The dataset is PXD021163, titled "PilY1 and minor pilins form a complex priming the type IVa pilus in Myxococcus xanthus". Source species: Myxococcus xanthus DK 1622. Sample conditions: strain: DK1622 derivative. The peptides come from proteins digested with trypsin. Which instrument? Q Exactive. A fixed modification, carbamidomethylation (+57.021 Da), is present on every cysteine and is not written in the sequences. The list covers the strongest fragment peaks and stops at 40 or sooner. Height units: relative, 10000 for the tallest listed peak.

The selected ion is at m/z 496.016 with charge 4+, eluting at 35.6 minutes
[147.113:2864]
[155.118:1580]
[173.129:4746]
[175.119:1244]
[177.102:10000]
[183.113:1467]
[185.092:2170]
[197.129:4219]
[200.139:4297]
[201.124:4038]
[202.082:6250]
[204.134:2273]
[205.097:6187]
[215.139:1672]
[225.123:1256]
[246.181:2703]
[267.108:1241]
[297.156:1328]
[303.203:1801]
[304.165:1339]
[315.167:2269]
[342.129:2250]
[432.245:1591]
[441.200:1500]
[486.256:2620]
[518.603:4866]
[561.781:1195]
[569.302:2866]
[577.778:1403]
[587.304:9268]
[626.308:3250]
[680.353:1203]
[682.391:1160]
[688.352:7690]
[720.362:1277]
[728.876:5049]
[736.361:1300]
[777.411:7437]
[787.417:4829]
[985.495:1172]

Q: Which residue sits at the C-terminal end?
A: Residue: lysine (K).

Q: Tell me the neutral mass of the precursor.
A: First m/z − 1.00728, then × 4: 1980.035 Da.

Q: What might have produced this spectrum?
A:
1. LSNLPPGQHAFHIHEVGK - secure, 99%

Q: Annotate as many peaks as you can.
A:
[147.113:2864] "y1"
[155.118:1580] "unassigned"
[173.129:4746] "a2"
[175.119:1244] "unassigned"
[177.102:10000] "unassigned"
[183.113:1467] "b2-H2O"
[185.092:2170] "unassigned"
[197.129:4219] "unassigned"
[200.139:4297] "unassigned"
[201.124:4038] "b2"
[202.082:6250] "unassigned"
[204.134:2273] "y2"
[205.097:6187] "unassigned"
[215.139:1672] "unassigned"
[225.123:1256] "unassigned"
[246.181:2703] "unassigned"
[267.108:1241] "unassigned"
[297.156:1328] "b3-H2O"
[303.203:1801] "y3"
[304.165:1339] "unassigned"
[315.167:2269] "b3"
[342.129:2250] "unassigned"
[432.245:1591] "y4"
[441.200:1500] "unassigned"
[486.256:2620] "y13^3"
[518.603:4866] "y14^3"
[561.781:1195] "unassigned"
[569.302:2866] "y5"
[577.778:1403] "unassigned"
[587.304:9268] "unassigned"
[626.308:3250] "unassigned"
[680.353:1203] "y12^2"
[682.391:1160] "y6"
[688.352:7690] "unassigned"
[720.362:1277] "y13-NH3^2"
[728.876:5049] "y13^2"
[736.361:1300] "unassigned"
[777.411:7437] "y14^2"
[787.417:4829] "unassigned"
[985.495:1172] "unassigned"

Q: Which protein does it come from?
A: Superoxide dismutase [Cu-Zn] (sodC, Q1D024), residues 79 to 96.